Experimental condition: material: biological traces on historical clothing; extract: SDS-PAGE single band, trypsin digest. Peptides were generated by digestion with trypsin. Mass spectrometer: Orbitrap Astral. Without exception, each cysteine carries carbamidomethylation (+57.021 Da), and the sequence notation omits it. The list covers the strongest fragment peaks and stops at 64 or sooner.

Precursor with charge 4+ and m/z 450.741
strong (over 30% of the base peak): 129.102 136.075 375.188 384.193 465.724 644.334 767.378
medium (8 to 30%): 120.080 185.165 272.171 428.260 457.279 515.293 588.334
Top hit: RAHSVTDYLIESGVPR
ID confidence: 90%
Could also be: nothing close
Chemical formula: C78H126N24O25
Backbone bonds with an ion: 6 of 15
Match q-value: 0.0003
Stretches of unproven order: R1-D7, G13-V14, P15-R16
Explained peaks: 384.193: b7²⁺, 136.075: immonium Y, 644.334: y6, 767.378: b7, 375.188: b7-H2O²⁺, 465.724: b8²⁺, 515.293: y5, 428.260: y4, 272.171: y2